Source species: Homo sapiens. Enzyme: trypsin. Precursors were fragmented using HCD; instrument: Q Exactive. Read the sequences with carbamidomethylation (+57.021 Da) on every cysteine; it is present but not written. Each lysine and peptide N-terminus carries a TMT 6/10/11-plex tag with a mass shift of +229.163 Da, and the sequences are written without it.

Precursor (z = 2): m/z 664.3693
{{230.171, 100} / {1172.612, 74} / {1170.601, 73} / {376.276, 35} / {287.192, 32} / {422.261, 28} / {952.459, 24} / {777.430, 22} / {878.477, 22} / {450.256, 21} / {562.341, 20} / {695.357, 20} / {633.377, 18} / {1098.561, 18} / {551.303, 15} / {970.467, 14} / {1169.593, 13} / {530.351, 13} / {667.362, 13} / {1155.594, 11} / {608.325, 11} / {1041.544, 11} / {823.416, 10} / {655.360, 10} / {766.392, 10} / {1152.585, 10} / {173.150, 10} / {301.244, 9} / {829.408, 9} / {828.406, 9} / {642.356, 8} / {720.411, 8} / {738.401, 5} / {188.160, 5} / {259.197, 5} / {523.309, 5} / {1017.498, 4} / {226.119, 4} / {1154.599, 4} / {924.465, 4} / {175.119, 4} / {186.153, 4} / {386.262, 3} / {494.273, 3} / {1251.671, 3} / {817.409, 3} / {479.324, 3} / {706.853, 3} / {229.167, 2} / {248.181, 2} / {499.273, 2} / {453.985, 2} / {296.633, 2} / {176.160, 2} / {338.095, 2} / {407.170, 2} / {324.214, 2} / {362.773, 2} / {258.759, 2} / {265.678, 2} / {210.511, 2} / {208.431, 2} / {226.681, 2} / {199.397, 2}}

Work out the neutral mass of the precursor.
1326.724 Da [(m/z − 1.00728) × 2].

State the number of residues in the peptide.
Peptide length = 9 residues.

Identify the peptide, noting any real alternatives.
  GYTGSAGEK [99%]

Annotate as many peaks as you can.
cleaved tag 230.171
a1 259.197
b1 287.192
y1 376.276
a2 422.261
b2 450.256
a3 523.309
b3 551.303
y3 562.341
b4 608.325
y4 633.377
precursor-18(2+) 655.360
a5 667.362
b5 695.357
y5 720.411
a6 738.401
b6 766.392
y6 777.430
b7 823.416
y7 878.477
a8 924.465
b8 952.459
y8 1041.544

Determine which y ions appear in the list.
y1, y3, y4, y5, y6, y7 and y8.